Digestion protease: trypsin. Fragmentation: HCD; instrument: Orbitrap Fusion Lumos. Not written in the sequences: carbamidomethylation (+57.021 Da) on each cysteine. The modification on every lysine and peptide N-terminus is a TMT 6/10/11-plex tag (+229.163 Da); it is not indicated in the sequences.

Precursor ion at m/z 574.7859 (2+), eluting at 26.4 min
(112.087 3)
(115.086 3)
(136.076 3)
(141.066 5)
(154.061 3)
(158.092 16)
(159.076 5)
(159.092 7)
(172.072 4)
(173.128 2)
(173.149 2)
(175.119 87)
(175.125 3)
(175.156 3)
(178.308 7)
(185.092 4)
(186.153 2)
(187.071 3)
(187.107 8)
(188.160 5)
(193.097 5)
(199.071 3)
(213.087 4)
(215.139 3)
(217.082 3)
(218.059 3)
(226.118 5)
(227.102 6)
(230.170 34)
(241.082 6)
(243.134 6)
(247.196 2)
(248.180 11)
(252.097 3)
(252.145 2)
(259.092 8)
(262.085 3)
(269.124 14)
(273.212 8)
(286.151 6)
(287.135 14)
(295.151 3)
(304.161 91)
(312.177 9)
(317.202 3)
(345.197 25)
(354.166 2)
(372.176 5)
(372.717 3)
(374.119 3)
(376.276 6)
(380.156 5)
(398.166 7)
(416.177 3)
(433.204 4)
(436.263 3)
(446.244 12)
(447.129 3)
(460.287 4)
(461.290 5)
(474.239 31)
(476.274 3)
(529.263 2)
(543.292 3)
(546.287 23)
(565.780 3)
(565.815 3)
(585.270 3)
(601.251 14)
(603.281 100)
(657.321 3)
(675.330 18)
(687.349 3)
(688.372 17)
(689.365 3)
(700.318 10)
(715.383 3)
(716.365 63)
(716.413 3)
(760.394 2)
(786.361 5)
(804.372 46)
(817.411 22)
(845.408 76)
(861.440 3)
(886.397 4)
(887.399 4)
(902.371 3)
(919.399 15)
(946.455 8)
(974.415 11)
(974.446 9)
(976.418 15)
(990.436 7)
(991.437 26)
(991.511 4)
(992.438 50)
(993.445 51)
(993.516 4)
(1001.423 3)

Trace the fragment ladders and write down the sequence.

The 2+ precursor ion, m/z 574.7859, has neutral mass 1147.557 Da.

y ladder, read from the C-terminal end, beginning with water plus a proton (19.018):
y1 175.119: +156.101 = R
y2 304.161: +129.042 = E
y3 433.204: +129.043 = E
y4 546.287: +113.083 = L/I
y5 675.330: +129.043 = E
y6 804.372: +129.042 = E
The whole peptide (MH+) lies 344.19 above the last y ion, matching D with the terminal +229.16

b ladder as read from the N-terminus, with a proton (1.007) as the base:
b1 345.197: +344.190 = D with the terminal +229.16
b2 474.239: +129.042 = E
b3 603.281: +129.042 = E
b4 716.365: +113.084 = L/I
b5 845.408: +129.043 = E
b6 974.446: +129.038 = E
From the last b ion to the whole peptide (MH+ - H2O): 156.11 = R

Matched peptide: DEELEER. Calculated mass: 1147.556 Da. Telling L from I takes more than these masses.

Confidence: 0.99
Labelled peaks: y1+ 175.119, y2+ 304.161, y3+ 433.204, y4+ 546.287, y5+ 675.330, y6+ 804.372, b1+ 345.197, b2+ 474.239, b3+ 603.281, b4+ 716.365, b5+ 845.408, b6+ 974.446, y1-NH3+ 158.092, y2-H2O+ 286.151, y2-NH3+ 287.135, y3-NH3+ 416.177, y4-NH3+ 529.263, y5-H2O+ 657.321, y6-H2O+ 786.361, b3-H2O+ 585.270, a1+ 317.202, a2+ 446.244, a4+ 688.372, a5+ 817.411, a6+ 946.455, precursor-H2O++ 565.780, int. EL-CO 215.139, int. EE-H2O 241.082, int. EL 243.134, int. EE 259.092, int. EEL-H2O 354.166, int. EEL 372.176, R-NH3 immonium 112.087, intact tag 230.170